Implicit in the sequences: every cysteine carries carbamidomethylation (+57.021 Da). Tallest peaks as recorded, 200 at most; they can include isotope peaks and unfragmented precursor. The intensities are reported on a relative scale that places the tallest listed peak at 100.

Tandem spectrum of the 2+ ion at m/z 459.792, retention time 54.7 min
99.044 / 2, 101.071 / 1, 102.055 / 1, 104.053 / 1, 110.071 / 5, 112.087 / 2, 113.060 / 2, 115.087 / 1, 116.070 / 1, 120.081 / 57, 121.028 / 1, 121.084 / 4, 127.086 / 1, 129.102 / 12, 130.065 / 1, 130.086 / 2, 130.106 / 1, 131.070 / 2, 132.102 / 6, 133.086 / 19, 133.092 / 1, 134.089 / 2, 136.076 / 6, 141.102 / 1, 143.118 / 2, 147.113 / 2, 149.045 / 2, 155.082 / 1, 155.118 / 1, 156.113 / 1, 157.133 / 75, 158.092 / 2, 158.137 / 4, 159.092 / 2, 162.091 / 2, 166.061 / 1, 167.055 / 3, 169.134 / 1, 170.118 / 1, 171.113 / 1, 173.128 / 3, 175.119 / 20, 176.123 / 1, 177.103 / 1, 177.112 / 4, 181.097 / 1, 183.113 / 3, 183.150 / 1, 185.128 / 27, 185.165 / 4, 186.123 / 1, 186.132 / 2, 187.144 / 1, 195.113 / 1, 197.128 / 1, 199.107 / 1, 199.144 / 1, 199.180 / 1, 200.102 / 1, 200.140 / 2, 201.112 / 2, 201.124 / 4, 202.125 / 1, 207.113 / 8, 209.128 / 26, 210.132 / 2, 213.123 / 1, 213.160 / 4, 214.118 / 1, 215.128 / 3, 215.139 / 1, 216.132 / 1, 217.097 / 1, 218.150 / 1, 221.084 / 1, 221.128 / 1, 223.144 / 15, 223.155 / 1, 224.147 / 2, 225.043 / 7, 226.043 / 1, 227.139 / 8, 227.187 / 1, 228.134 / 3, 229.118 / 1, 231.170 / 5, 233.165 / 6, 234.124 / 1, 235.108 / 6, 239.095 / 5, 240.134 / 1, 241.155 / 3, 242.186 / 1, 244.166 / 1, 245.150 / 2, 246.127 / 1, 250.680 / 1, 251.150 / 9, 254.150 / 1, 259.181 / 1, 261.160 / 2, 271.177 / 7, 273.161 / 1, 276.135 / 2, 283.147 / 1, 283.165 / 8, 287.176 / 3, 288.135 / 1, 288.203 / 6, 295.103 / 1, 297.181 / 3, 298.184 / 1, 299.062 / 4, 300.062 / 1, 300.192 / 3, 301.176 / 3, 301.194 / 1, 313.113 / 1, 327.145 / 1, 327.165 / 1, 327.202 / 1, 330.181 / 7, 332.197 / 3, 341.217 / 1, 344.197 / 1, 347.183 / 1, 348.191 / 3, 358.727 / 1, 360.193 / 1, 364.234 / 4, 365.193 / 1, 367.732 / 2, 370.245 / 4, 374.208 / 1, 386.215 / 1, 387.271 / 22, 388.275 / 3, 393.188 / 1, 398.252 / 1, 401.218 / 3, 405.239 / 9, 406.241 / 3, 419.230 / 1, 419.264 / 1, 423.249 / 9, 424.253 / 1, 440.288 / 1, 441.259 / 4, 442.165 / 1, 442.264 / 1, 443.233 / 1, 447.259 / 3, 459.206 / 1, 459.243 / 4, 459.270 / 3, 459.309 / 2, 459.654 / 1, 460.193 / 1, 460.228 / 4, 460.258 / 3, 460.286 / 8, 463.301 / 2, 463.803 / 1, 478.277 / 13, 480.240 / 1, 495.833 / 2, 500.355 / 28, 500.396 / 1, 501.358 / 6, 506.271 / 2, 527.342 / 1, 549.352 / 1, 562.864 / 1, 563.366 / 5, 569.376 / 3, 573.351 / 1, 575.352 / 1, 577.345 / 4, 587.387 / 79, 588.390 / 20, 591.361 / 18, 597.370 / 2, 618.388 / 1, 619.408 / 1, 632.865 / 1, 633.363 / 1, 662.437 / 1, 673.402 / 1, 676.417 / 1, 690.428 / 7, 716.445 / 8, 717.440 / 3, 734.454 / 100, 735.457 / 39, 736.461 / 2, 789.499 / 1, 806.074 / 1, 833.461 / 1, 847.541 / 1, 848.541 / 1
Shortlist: {"ALFSIVLR": "99%"}
Modified residues: none; Formula: C44H75N11O10; Theoretical neutral mass: 917.5698 Da; Bonds covered: 7 of 7; Source protein: Obelus (obe, Q9VF56); Residues: 1102-1109; Organism: Drosophila melanogaster; Neutral mass: 917.569 Da; Order not fixed by the main ion series: none
What each peak is:
  112.087 R-NH3 immonium
  120.081 F immonium
  121.084 F immonium isotope
  157.133 a2
  158.092 y1-NH3
  158.137 a2 isotope
  173.128 internal-SI-CO
  175.119 y1
  176.123 y1 isotope
  183.113 internal-SI-H2O
  185.128 b2
  185.165 internal-IV-CO
  186.132 b2 isotope
  201.124 internal-SI
  202.125 internal-SI isotope
  207.113 internal-FS-CO
  213.160 internal-IV
  217.097 internal-FS-H2O
  233.165 internal-LF-CO
  235.108 internal-FS
  250.680 y4(2+)
  261.160 internal-LF
  271.177 y2-NH3
  288.203 y2
  300.192 internal-SIV
  301.194 internal-SIV isotope
  330.181 internal-LFS-H2O
  332.197 b3
  348.191 internal-LFS
  358.727 y6-H2O(2+)
  367.732 y6(2+)
  370.245 y3-NH3
  387.271 y3
  388.275 y3 isotope
  401.218 b4-H2O
  419.230 b4
  447.259 internal-FSIV
  500.355 y4
  501.358 y4 isotope
  569.376 y5-H2O
  587.387 y5
  588.390 y5 isotope
  716.445 y6-H2O
  734.454 y6
  735.457 y6 isotope
  736.461 y6 2nd isotope
  847.541 y7
  848.541 y7 isotope

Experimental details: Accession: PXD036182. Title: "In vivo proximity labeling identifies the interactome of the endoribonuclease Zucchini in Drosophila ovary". The sample comes from Drosophila melanogaster. Digestion protease: trypsin. Spectra from Orbitrap Eclipse, fragmentation method HCD.